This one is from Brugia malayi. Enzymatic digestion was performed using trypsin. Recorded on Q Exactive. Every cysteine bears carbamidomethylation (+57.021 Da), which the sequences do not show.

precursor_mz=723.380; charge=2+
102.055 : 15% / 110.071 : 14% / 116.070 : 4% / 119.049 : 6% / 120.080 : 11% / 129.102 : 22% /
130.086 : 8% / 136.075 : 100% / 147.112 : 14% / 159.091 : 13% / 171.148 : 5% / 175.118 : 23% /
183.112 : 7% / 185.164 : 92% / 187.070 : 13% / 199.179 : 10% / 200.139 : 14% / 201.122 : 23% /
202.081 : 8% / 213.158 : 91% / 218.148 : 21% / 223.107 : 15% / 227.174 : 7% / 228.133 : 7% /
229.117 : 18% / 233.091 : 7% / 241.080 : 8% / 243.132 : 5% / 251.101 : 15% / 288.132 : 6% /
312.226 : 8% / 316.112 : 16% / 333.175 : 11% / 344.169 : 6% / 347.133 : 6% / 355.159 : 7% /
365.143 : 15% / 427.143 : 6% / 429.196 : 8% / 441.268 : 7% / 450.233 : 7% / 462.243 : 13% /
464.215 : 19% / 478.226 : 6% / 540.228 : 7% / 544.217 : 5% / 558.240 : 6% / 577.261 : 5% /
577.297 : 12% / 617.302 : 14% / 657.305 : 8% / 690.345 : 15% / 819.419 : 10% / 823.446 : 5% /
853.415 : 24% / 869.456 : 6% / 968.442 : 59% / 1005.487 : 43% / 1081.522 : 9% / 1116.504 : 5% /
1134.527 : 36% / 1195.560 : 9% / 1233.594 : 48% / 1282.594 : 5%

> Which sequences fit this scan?
1. LVVEGEELIMDAK (confidence 99%)

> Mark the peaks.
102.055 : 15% immonium E / 110.071 : 14% unassigned / 116.070 : 4% unassigned / 119.049 : 6% unassigned / 120.080 : 11% unassigned / 129.102 : 22% y1-H2O /
130.086 : 8% y1-NH3 / 136.075 : 100% unassigned / 147.112 : 14% y1 / 159.091 : 13% unassigned / 171.148 : 5% unassigned / 175.118 : 23% unassigned /
183.112 : 7% unassigned / 185.164 : 92% a2 / 187.070 : 13% int(EG) / 199.179 : 10% int(LI-CO) / 200.139 : 14% y2-H2O / 201.122 : 23% y2-NH3 /
202.081 : 8% unassigned / 213.158 : 91% b2 / 218.148 : 21% y2 / 223.107 : 15% unassigned / 227.174 : 7% int(LI) / 228.133 : 7% unassigned /
229.117 : 18% int(VE) / 233.091 : 7% unassigned / 241.080 : 8% unassigned / 243.132 : 5% int(EL) / 251.101 : 15% unassigned / 288.132 : 6% unassigned /
312.226 : 8% b3 / 316.112 : 16% int(EGE) / 333.175 : 11% y3 / 344.169 : 6% unassigned / 347.133 : 6% unassigned / 355.159 : 7% unassigned /
365.143 : 15% unassigned / 427.143 : 6% unassigned / 429.196 : 8% int(GEEL) / 441.268 : 7% b4 / 450.233 : 7% unassigned / 462.243 : 13% unassigned /
464.215 : 19% y4 / 478.226 : 6% unassigned / 540.228 : 7% unassigned / 544.217 : 5% unassigned / 558.240 : 6% unassigned / 577.261 : 5% unassigned /
577.297 : 12% y5 / 617.302 : 14% y11++ / 657.305 : 8% unassigned / 690.345 : 15% unassigned / 819.419 : 10% y7 / 823.446 : 5% unassigned /
853.415 : 24% unassigned / 869.456 : 6% b8 / 968.442 : 59% unassigned / 1005.487 : 43% y9 / 1081.522 : 9% unassigned / 1116.504 : 5% unassigned /
1134.527 : 36% y10 / 1195.560 : 9% unassigned / 1233.594 : 48% y11 / 1282.594 : 5% unassigned

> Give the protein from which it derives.
Immunoglobulin I-set domain containing protein (Bm2092, A0A4E9FFJ6), residues 1828 to 1840; the same sequence is also encoded elsewhere (other genes: 1).

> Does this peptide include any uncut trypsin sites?
No.